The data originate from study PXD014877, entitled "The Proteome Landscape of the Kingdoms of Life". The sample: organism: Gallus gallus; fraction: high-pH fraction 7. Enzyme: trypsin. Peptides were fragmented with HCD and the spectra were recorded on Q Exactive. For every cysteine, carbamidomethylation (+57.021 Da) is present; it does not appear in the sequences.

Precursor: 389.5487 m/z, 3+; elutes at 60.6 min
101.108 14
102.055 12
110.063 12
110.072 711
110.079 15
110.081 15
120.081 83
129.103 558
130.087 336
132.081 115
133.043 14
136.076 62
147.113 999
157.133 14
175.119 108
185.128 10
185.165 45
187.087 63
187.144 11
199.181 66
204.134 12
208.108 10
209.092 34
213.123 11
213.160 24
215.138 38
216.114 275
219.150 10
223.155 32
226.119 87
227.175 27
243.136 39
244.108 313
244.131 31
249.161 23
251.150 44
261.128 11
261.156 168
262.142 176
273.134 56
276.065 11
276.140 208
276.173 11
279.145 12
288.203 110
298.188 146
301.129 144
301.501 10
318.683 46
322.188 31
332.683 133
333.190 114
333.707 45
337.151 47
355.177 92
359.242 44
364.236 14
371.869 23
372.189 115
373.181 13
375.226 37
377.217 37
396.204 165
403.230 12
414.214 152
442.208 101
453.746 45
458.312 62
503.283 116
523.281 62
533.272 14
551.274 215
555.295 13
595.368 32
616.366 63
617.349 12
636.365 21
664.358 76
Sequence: HYLHLIENK
Conf.: moderate, 70%
Close rivals: HYLHIIENK - very low, 30%
I/L variants: identical fragment masses.
Precursor neutral mass: 1165.624 Da
Peak annotations for the first candidate:
immonium K	101.108
immonium E	102.055
immonium H	110.072
y1-H2O	129.103
y1-NH3	130.087
immonium Y	136.076
y1	147.113
y3-NH3²⁺	187.087
internal-LI-CO	199.181
internal-IE-CO	215.138
internal-LH-CO	223.155
internal-LI	227.175
internal-IE	243.136
y2-NH3	244.131
internal-LH	251.150
y2	261.156
a2	273.134
b4²⁺	276.140
b2	301.129
b5²⁺	332.683
internal-LHL	364.236
y3-H2O	372.189
y6²⁺	377.217
b3-H2O	396.204
b3	414.214
b7²⁺	453.746
y4	503.283
a4	523.281
b4	551.274
y5	616.366
a5	636.365
b5	664.358